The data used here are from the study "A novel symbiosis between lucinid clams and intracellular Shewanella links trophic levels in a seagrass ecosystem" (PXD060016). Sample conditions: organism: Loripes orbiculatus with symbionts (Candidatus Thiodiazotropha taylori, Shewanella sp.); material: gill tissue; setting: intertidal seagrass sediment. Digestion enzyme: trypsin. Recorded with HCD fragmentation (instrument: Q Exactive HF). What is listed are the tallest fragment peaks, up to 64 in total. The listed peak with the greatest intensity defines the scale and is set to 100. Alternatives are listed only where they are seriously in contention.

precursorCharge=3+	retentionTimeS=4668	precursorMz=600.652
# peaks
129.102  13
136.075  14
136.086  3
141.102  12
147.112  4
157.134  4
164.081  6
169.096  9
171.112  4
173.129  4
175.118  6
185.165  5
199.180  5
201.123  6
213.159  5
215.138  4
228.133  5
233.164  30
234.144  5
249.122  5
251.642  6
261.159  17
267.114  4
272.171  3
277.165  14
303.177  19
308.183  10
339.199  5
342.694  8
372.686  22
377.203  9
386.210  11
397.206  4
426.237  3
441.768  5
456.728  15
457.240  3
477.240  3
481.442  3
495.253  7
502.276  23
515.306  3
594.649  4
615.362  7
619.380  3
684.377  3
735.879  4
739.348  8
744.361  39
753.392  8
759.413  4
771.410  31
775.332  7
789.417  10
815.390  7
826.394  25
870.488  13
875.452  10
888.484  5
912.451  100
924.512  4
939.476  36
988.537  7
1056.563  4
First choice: [Delta:H(2)C(2)]-HIPQLSSVPAPTQDQR
Certainty: 80%
Peak assignments:
912.451,y8
744.361,y6
771.410,b7-H2O
502.276,b4
372.686,y6^2
303.177,y2
456.728,y8^2
277.165,b2
870.488,b8-H2O
141.102,int PA-CO
386.210,b7-H2O^2
789.417,b7
308.183,b5^2
169.096,int PA
753.392,y14-H2O^2
342.694,b6-H2O^2
615.362,b5
815.390,y7
495.253,int PAPTQ
251.642,b4^2
201.123,int LS
175.118,y1
164.081,b1
339.199,int IPQ
888.484,b8
173.129,int LS-CO
594.649,precursor-H2O^3
426.237,int PQLS
136.086,a1
684.377,b6-H2O